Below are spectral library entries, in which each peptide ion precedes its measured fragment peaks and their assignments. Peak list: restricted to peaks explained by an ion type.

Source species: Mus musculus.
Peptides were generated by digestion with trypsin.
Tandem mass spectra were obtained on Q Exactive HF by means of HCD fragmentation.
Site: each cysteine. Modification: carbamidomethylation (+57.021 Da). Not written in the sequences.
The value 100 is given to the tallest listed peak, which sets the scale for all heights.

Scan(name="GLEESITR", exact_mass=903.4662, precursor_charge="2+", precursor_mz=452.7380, m_z=[143.118, 175.118, 734.365, 476.281, 605.323, 171.112, 276.166, 259.140, 716.351, 158.093, 389.252, 587.317], abundance=[100, 56, 56, 43, 41, 28, 24, 17, 16, 14, 11, 10], ann=["a2", "y1", "y6", "y4", "y5", "b2", "y2", "y2-NH3", "y6-H2O", "y1-NH3", "y3", "y5-H2O"])
Match confidence: almost certain, 99%

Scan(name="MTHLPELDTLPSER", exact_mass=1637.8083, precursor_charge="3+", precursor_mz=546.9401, m_z=[488.245, 175.119, 370.153, 483.241, 244.626, 702.381, 817.406, 391.198, 471.221, 709.332, 601.328, 158.092, 1020.478, 937.440, 304.160, 470.236, 1038.482, 340.187, 352.142, 409.207, 352.196, 287.134, 1059.539, 822.414], abundance=[100, 39, 24, 20, 16, 11, 11, 10, 9, 8, 7, 6, 5, 5, 5, 5, 5, 4, 4, 4, 3, 3, 3, 3], ann=["y4", "y1", "b3", "b4", "y4(2+)", "y6", "y7", "y3", "y4-NH3", "b6", "y5", "y1-NH3", "b9-H2O", "b8", "y2", "y4-H2O", "b9", "internal-LPE", "b3-H2O", "y7(2+)", "internal-THL", "y2-NH3", "y9", "b7"])
Match confidence: almost certain, 99%

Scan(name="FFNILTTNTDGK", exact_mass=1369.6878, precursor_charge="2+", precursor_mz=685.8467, m_z=[120.080, 267.147, 849.426, 409.184, 736.342, 295.142, 200.138, 1076.551, 635.295, 262.117, 204.133, 129.102, 420.207, 534.251, 962.506, 228.134, 319.160, 187.143, 215.138, 216.096, 831.413, 147.112, 522.271, 494.273, 517.225, 341.217, 832.406, 130.085, 186.123, 375.200, 432.166, 618.269, 516.236, 402.195, 418.189, 301.150], abundance=[100, 51, 37, 31, 28, 25, 19, 15, 12, 12, 11, 11, 9, 9, 9, 8, 8, 7, 6, 6, 5, 5, 4, 4, 4, 2, 2, 2, 1, 1, 1, 1, 1, 1, 1, 1], ann=["F immonium", "a2", "y8", "b3", "y7", "b2", "internal-NI-CO", "y10", "y6", "internal-FN", "y2", "y1-H2O", "y4", "y5", "y9", "internal-NI", "y3", "internal-LT-CO", "internal-LT", "internal-TN", "y8-H2O", "y1", "b4", "a4", "y5-NH3", "internal-NIL", "y8-NH3", "y1-NH3", "y2-H2O", "internal-FNI", "internal-TNTD", "y6-NH3", "y5-H2O", "y4-H2O", "internal-TTNT", "y3-H2O"])
Match confidence: almost certain, 99%

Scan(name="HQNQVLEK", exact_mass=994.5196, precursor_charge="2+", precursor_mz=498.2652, m_z=[129.102, 147.112, 508.225, 130.086, 607.293, 258.144, 266.124, 276.155, 249.097, 389.238, 254.616, 720.378, 579.297, 730.407, 858.466, 342.175, 380.166, 841.439, 362.155, 590.265, 248.113, 849.417, 304.151, 470.235, 371.165, 341.216, 488.306, 703.351, 455.262, 425.213], abundance=[100, 76, 65, 65, 63, 52, 40, 29, 25, 25, 22, 20, 18, 17, 16, 16, 13, 12, 10, 10, 9, 9, 8, 7, 7, 7, 6, 6, 5, 5], ann=["y1-H2O", "y1", "b4", "y1-NH3", "b5", "y2-H2O", "b2", "y2", "b2-NH3", "y3", "b4(2+)", "b6", "a5", "y6", "y7", "internal-NQV", "b3", "y7-NH3", "b3-H2O", "b5-NH3", "b2-H2O", "b7", "b5(2+)", "internal-QNQV", "internal-QNQ", "internal-QVL", "y4", "b6-NH3", "internal-NQVL", "b7(2+)"])
Match confidence: almost certain, 99%

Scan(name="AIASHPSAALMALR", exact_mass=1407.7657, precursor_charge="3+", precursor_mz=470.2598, m_z=[929.519, 157.133, 175.118, 296.134, 278.123, 490.278, 832.466, 185.128, 359.239, 225.097, 235.117, 603.362, 745.433, 674.397, 524.787, 197.103, 327.167, 158.091, 465.264, 806.409, 735.378, 612.826, 157.096, 288.201, 911.508, 533.794, 185.091, 912.491, 271.175, 440.245, 256.127, 167.081, 207.087, 203.084, 480.255, 603.822, 473.250, 316.168, 571.285, 814.455, 707.382, 462.248], abundance=[100, 86, 32, 24, 23, 22, 16, 15, 14, 12, 11, 10, 8, 8, 6, 6, 6, 6, 6, 5, 5, 5, 4, 4, 4, 4, 3, 3, 3, 3, 3, 3, 2, 1, 1, 1, 1, 1, 1, 1, 1, 1], ann=["y9", "a2", "y1", "internal-ASH", "internal-ASH-H2O", "y4", "y8", "b2", "y3", "internal-SH", "internal-HP", "y5", "y7", "y6", "y10-H2O(2+)", "internal-SH-CO", "internal-PSAA", "y1-NH3", "y9(2+)", "b9", "b8", "y12(2+)", "internal-PS-CO", "y2", "y9-H2O", "y10(2+)", "internal-PS", "y9-NH3", "y2-NH3", "internal-PSAAL", "internal-PSA", "internal-PS-H2O", "internal-SH-H2O", "internal-MA", "b5", "y12-H2O(2+)", "y4-NH3", "internal-ALM", "internal-PSAALM", "y8-H2O", "a8", "b5-H2O"])
Match confidence: almost certain, 99%

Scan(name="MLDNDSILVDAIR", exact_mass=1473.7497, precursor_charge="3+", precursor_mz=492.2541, m_z=[474.268, 573.333, 359.238, 686.417, 175.118, 217.136, 201.123, 173.128, 230.076, 288.202, 158.092, 271.174, 183.113, 360.156, 157.132, 676.255, 457.239, 245.131, 589.220, 286.137, 215.102, 658.250, 229.117, 345.105, 159.077, 157.109, 187.071, 458.185, 187.107, 185.127], abundance=[100, 99, 74, 71, 67, 33, 22, 22, 19, 17, 16, 10, 10, 8, 8, 8, 8, 7, 7, 7, 7, 6, 6, 5, 5, 5, 5, 5, 5, 5], ann=["y4", "y5", "y3", "y6", "y1", "a2", "internal-SI", "internal-SI-CO", "internal-DN", "y2", "y1-NH3", "y2-NH3", "internal-SI-H2O", "b3", "internal-AI-CO", "b6", "y4-NH3", "b2", "b5", "internal-VDA", "internal-VD", "b6-H2O", "internal-LD", "internal-DND", "internal-DA-CO", "y1-H2O", "internal-DA", "internal-LDND", "internal-VD-CO", "internal-AI"])
Match confidence: almost certain, 99%